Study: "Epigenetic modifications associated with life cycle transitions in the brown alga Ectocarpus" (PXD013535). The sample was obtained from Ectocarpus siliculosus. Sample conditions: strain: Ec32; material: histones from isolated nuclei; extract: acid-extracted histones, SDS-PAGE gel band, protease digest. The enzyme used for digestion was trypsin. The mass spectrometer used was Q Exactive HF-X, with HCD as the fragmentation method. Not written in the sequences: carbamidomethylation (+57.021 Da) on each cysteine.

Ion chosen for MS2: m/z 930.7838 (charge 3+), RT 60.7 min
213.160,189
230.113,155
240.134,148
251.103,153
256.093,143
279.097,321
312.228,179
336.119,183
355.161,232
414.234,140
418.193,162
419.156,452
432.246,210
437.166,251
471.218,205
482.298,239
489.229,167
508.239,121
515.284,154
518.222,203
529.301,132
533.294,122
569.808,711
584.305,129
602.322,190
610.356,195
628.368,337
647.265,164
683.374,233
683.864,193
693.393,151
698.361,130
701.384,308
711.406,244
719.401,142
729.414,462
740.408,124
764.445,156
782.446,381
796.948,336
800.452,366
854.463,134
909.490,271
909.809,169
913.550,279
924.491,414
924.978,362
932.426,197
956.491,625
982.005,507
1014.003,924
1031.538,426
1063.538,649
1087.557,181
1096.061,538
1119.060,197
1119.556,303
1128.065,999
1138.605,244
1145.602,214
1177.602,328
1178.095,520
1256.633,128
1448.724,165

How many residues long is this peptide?
It has 25 residues.

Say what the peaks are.
251.103  a2+
279.097  b2+
336.119  b3+
419.156  b4-H2O+
437.166  b4+
518.222  b5-H2O+
569.808  y10++
647.265  b6-H2O+
683.864  y12++
698.361  y6+
740.408  y13++
796.948  y14++
854.463  y15++
924.491  y17-CH4SO++
956.491  y17++
982.005  y18-CH4SO++
1014.003  y18++
1031.538  y19-CH4SO++
1063.538  y19++
1096.061  y20-CH4SO++
1119.060  y20-H2O++
1119.556  y20-NH3++
1128.065  y20++
1138.605  y10+
1145.602  y21-CH4SO++
1177.602  y21++
1178.095  y21++ iso1
1256.633  y23++

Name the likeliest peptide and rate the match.
* YDGTVEVDGM[Oxidation]DLILDGQRVPTSHTR: 0.99

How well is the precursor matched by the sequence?
Calculated m/z: 930.7836; error: +0.2 ppm.

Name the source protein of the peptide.
Glyceraldehyde-3-phosphate dehydrogenase (GAP, D7FSU9), residues 97 to 121.